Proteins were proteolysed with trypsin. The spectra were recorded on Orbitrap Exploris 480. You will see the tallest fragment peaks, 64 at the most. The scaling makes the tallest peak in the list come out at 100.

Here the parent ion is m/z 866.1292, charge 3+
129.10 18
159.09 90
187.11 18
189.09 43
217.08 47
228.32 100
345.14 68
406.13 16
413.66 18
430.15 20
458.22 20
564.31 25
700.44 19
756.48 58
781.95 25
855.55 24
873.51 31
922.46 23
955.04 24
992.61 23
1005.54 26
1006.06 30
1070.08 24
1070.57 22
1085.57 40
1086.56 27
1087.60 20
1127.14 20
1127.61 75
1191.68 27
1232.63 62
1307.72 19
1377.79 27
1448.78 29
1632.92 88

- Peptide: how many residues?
  It has 24 residues.

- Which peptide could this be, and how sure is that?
  SEQLETYIALAADAQHVGGLLLQR
Certainty: 0.99
Other candidates: n/a

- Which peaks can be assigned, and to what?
  - 756.48: y7
- 855.55: y8
- 992.61: y9
- 1191.68: y11
- 1448.78: y14
- 1632.92: y16
- 873.51: y17++
- 955.04: y18++
- 1005.54: y19++
- 1070.08: y20++
- 217.08: b2
- 345.14: b3
- 458.22: b4
- 189.09: a2

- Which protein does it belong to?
  33 kDa chaperonin (hslO, A0AAX2J543), residues 147 to 170.

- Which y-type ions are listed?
  y7, y8, y9, y11, y14, y16, y17, y18, y19 and y20.

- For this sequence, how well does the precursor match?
  Taking 866.1292 as the calculated m/z, the error equals 0.0 ppm.

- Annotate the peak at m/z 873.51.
  m/z 873.51 is identified as y17++, representing the last 17 residues (IALAADAQHVGGLLLQR), charge 2+.